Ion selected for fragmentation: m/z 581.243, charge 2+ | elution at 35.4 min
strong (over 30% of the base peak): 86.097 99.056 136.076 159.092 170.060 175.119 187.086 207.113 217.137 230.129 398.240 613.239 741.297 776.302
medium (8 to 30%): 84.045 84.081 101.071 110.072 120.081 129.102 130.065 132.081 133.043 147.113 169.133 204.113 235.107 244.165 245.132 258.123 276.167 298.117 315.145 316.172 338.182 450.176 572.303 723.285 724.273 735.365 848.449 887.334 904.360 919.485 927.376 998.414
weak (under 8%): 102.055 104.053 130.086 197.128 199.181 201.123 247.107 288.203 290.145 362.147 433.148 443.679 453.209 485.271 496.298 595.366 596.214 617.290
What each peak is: 175.12 is y1+ +R | 290.15 is y2+ +D | 450.18 is y3+ +C(cam) | 613.24 is y4+ +Y | 741.30 is y5+ +Q | 927.38 is y6+ +W | 998.41 is y7+ +A | 235.11 is b2+ +YA | 433.15 is y3-NH3+ | 596.21 is y4-NH3+ | 298.12 is y4-H2O++ | 723.29 is y5-H2O+ | 724.27 is y5-NH3+ | 362.15 is y5-H2O++ | 207.11 is a2+ | 84.05 is imm. Q-NH3 | 101.07 is imm. Q | 133.04 is imm. C(cam) | 136.08 is imm. Y | 159.09 is imm. W
Potential peptides:
1. YAWQYC(cam)DR: 0.99
Mods: carbamidomethylation on C6
Chemical formula: C52H68N14O15S
Calculated mass: 1160.4709 Da
Cleavages seen: 7 of 7
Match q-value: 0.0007
Peptide ends: one end was not made by the enzyme
Residues the ladder does not order: none

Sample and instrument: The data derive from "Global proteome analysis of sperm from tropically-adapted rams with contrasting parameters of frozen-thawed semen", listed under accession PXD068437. This sample is of Ovis aries origin. The sample: strain: hair sheep. Enzyme: trypsin. The mass spectrometer used for acquisition was Q Exactive Plus.